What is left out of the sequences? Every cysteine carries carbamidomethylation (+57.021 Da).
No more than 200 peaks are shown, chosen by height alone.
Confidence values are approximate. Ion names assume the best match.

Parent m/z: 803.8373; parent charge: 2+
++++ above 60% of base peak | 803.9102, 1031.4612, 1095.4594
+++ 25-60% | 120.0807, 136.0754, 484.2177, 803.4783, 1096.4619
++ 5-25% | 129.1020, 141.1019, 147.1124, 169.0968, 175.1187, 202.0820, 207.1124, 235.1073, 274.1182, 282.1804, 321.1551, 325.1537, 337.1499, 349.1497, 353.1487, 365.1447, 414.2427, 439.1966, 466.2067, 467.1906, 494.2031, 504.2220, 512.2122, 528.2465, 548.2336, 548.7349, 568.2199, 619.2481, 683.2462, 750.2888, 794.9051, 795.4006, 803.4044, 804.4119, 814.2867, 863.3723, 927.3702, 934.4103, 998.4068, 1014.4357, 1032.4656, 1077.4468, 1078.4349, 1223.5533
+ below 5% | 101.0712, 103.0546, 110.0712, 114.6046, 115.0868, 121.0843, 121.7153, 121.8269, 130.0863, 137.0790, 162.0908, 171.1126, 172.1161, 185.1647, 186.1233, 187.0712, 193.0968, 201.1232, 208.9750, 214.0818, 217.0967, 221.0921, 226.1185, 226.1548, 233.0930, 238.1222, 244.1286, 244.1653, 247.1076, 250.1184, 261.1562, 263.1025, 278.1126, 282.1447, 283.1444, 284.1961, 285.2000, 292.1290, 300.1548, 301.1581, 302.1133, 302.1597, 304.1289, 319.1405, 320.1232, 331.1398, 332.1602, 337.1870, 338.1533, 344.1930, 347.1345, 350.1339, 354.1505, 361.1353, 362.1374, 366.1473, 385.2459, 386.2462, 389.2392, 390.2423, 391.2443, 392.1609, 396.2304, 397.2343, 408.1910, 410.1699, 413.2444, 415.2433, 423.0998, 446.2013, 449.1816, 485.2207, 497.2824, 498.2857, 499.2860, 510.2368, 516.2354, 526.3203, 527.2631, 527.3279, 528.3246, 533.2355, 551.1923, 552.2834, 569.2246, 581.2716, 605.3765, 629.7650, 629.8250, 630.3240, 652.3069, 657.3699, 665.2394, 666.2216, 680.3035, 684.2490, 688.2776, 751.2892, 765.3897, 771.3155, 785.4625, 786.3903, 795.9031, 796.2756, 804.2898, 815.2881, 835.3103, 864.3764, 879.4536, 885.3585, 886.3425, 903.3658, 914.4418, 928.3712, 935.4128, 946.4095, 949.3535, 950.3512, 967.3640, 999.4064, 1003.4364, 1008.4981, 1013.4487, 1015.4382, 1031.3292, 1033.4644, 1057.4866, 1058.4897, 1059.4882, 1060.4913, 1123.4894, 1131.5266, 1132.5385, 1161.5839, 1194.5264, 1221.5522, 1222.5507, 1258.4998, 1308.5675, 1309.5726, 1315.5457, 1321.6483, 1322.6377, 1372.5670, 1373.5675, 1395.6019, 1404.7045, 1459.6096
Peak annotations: 147.1124: y1 | 261.1562: y2 | 408.1910: y3 | 568.2199: y4 | 683.2462: y5 | 814.2867: y6 | 927.3702: y7 | 998.4068: y8 | 1095.4594: y9 | 548.2336: y9++ | 629.7650: y10++ | 1315.5457: y11 | 1372.5670: y12 | 1459.6096: y13 | 235.1073: b2 | 292.1290: b3 | 349.1497: b4 | 512.2122: b5 | 680.3035: b7 | 129.1020: y1-H2O | 130.0863: y1-NH3 | 244.1286: y2-NH3 | 344.1930: y3-CH4SO | 504.2220: y4-CH4SO | 551.1923: y4-NH3 | 619.2481: y5-CH4SO | 665.2394: y5-H2O | 666.2216: y5-NH3 | 750.2888: y6-CH4SO | 796.2756: y6-H2O | 863.3723: y7-CH4SO | 934.4103: y8-CH4SO | 1031.4612: y9-CH4SO | 1077.4468: y9-H2O | 1078.4349: y9-NH3 | 516.2354: y9-CH4SO++ | 1194.5264: y10-CH4SO | 1308.5675: y12-CH4SO | 1395.6019: y13-CH4SO | 217.0967: b2-H2O | 274.1182: b3-H2O | 331.1398: b4-H2O | 494.2031: b5-H2O | 207.1124: a2 | 321.1551: a4 | 484.2177: a5 | 652.3069: a7 | 141.1019: internal PA-CO | 169.0968: internal PA | 193.0968: internal GY-CO | 202.0820: internal SGG | 221.0921: internal GY | 278.1126: internal GGY | 282.1804: internal PAL | 332.1602: internal YPA | 365.1447: internal SGGY | 423.0998: internal DCM[+15.9949] | 528.2465: internal PALMD | 688.2776: internal PALMDC | 120.0807: immonium F | 136.0754: immonium Y | 121.0843: immonium F iso1 | 137.0790: immonium Y iso1 | 366.1473: internal SGGY iso1 | 485.2207: a5 iso1 | 548.7349: y9++ iso1 | 569.2246: y4 iso1 | 684.2490: y5 iso1 | 751.2892: y6-CH4SO iso1 | 815.2881: y6 iso1 | 864.3764: y7-CH4SO iso1 | 928.3712: y7 iso1 | 935.4128: y8-CH4SO iso1 | 999.4064: y8 iso1 | 1032.4656: y9-CH4SO iso1 | 1033.4644: y9-CH4SO iso2 | 1096.4619: y9 iso1 | 1309.5726: y12-CH4SO iso1 | 1373.5675: y12 iso1
Top candidate: FSGGYPALMDCM[+15.9949]NK (very high)
Mods: oxidation on M12 | Calculated monoisotopic mass: 1605.6626 Da | Mass error: -1.6 ppm | Explained intensity: 62% | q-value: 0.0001 | Protein's organism: Homo sapiens | Precursor neutral mass: 1605.660 Da | Stretches of unproven order: none

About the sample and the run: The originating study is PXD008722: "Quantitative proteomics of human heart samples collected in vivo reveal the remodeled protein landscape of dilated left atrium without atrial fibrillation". The material is from Homo sapiens. Conditions of this sample: material: right atrium biopsy; clinical group: mitral valve regurgitation; fraction: 3. The sample was digested using trypsin. Acquired on Q Exactive with HCD.